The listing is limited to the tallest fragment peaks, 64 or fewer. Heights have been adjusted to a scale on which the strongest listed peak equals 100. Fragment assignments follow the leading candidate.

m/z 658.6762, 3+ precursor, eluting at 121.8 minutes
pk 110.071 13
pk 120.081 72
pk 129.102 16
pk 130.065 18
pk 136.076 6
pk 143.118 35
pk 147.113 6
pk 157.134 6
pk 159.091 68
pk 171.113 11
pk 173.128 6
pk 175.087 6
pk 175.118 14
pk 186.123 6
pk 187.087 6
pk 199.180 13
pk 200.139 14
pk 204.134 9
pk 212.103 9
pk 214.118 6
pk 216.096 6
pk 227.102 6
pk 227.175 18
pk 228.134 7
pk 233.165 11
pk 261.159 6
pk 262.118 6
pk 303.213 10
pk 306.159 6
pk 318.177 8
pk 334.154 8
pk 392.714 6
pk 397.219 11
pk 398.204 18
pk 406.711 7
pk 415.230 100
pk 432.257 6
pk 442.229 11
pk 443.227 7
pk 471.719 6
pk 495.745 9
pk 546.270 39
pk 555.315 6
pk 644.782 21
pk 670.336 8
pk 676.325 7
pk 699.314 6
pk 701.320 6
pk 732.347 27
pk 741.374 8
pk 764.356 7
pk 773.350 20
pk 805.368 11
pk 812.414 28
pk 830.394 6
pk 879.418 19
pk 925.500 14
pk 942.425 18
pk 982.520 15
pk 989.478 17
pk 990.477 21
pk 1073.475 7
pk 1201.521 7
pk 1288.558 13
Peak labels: y(1) +K 147.113, y(2) +G 204.134, y(3) +N 318.177, y(4) +P 415.230, y(5) +M 546.270, y(6) +W 732.347, y(7) +F 879.418, b(2) +GL 171.113, b(10) 982.520, y(1)-H2O 129.102, y(2)-H2O 186.123, y(4)-H2O 397.219, y(4)-NH3 398.204, a(2) 143.118, PN internal 212.103, LF-CO internal 233.165, LF internal 261.159, FW-CO internal 306.159, FW internal 334.154, PTDK internal 442.229, PTDKI internal 555.315, PTDKID internal 670.336, immonium F 120.081, immonium W 159.091
Best match: GLPTDKIDAALFWMPNGK [99%]
PTMs: none
Elemental formula: C91H140N22O25S
Monoisotopic mass: 1973.0081 Da
Precursor error: -0.7 ppm
Protein: Matrix metalloproteinase-14 (Mmp14, P53690)
Location: 409-426
Taxon: Mus musculus
Precursor neutral mass: 1973.007 Da

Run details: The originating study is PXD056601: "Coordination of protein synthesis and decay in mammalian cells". Organism: Mus musculus. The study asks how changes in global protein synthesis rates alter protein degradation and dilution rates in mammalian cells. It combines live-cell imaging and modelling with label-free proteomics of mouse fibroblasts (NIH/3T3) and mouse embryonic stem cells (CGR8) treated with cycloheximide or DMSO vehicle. The sample was digested using trypsin. Which instrument and fragmentation? Orbitrap Exploris 480 and HCD.